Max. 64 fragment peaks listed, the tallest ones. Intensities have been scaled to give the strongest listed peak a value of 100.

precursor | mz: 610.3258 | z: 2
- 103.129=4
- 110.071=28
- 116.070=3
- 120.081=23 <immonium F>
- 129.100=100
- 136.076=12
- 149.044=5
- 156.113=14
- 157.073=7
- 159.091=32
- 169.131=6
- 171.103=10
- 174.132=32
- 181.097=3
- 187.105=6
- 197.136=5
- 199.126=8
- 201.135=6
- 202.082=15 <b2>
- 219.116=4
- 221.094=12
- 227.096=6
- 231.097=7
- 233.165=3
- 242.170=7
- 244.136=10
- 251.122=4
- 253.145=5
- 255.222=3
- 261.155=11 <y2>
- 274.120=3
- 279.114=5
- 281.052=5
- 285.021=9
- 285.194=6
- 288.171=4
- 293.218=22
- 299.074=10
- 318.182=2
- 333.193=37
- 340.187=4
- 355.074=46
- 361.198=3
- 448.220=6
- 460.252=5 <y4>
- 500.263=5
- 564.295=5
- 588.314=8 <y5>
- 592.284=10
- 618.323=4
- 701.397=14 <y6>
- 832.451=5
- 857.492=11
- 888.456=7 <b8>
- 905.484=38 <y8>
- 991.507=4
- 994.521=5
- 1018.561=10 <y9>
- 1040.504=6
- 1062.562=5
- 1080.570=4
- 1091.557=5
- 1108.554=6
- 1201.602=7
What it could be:
1) NSLGFLQQANK (0.99)
Elemental formula: C53H86N16O17
Theoretical neutral mass: 1218.6357 Da
Share of listed intensity explained: 18%
Bonds covered: 7 of 10
Order not shown by the fragments: N1-S2, G4-F5, N10-K11

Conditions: The peptides come from proteins digested with trypsin.